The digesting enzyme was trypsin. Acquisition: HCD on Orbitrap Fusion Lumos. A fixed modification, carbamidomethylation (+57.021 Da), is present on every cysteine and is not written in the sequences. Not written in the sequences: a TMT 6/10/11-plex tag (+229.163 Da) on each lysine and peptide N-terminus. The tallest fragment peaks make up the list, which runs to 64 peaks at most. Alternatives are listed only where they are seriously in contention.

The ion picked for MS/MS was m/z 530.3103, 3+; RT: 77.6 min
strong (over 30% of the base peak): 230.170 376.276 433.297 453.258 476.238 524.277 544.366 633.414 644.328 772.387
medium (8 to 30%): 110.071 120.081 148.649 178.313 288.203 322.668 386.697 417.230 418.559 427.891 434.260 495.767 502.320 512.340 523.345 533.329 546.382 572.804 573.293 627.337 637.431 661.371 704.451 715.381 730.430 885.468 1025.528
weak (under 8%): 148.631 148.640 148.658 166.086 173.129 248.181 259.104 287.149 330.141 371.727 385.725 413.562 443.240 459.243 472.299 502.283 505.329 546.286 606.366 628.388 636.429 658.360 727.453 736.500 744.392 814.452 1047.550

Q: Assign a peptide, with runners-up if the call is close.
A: MDPAQLASLGK
Estimated confidence: secure, 99%
Close rivals: none

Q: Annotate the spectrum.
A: 376.276 y1; 433.297 y2; 546.382 y3; 633.414 y4; 704.451 y5; 476.238 b2; 573.293 b3; 644.328 b4; 772.387 b5; 885.468 b6; 1025.528 b8-H2O; 744.392 a5; 230.170 whole tag

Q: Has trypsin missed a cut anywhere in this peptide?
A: Zero.

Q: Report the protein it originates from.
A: Uncharacterized protein T2E22.20 (T2E22.20, Q9C7A7), residues 274 to 284 (shared; other genes: 1).